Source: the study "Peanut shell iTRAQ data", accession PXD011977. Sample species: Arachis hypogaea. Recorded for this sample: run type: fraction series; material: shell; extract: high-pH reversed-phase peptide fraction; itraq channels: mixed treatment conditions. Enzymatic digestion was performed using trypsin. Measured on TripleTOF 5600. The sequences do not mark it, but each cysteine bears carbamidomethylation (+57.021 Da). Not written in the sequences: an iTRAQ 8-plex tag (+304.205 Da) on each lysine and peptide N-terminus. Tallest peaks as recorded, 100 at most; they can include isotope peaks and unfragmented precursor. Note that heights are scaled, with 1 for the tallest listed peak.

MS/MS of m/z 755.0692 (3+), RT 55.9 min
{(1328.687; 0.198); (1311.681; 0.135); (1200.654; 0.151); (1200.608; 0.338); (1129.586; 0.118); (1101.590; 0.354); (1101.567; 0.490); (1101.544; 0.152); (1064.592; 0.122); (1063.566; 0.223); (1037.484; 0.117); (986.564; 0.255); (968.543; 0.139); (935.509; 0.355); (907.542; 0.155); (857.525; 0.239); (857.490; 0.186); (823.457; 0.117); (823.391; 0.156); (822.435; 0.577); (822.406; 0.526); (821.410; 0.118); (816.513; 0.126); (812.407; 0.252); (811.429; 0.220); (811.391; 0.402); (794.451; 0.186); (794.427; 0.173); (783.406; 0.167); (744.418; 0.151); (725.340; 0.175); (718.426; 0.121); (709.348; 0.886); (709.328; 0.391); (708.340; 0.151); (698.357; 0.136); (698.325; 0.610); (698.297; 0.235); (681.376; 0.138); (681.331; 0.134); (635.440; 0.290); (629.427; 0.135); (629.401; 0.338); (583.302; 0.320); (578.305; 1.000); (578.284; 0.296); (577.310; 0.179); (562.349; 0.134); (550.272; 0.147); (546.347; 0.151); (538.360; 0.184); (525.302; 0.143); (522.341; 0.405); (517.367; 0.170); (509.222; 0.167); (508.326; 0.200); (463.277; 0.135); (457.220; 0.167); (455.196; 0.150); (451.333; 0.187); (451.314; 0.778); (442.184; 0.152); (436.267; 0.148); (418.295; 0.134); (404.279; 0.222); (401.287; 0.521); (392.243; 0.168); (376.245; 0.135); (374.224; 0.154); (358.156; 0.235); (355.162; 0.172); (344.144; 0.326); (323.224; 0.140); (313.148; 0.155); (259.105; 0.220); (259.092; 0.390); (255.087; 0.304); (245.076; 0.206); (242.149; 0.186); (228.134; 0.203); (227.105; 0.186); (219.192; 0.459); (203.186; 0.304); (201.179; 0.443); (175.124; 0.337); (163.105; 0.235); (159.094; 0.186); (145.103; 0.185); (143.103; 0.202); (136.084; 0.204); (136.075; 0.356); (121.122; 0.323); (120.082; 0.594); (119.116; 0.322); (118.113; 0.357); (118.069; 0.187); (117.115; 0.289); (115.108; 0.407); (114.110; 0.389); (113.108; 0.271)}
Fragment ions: 401.287 y3 +LIR, 629.401 y5 +LD, 744.418 y6 +D, 857.525 y7 +L, 986.564 y8 +E, 1101.590 y9 +D, 1200.654 y10 +V, 1328.687 y11 +Q, 392.243 b1 +S, 463.277 b2 +A, 578.305 b3 +D, 709.348 b4 +M, 822.435 b5 +L, 935.509 b6 +L, 1063.566 b7 +Q, 968.543 y8-H2O, 1311.681 y11-NH3, 344.144 internal VDE, 113.108 reporter, 114.110 reporter, 115.108 reporter, 117.115 reporter, 118.113 reporter, 119.116 reporter, 121.122 reporter
Top hit: SADMLLQVDELDLDLIR
Match confidence: 0.99
Lower-ranked matches: none in contention
Molecular formula: C91[13C]7H167N24[15N]O33S
Calculated mass: 2262.2084 Da
Precursor mass error: -10.0 ppm
Share of listed intensity explained: 33%
Bonds covered: 13 of 16
Observed mass: 2262.186 Da
Residues whose order the peaks leave open: L13-D14, L15-R17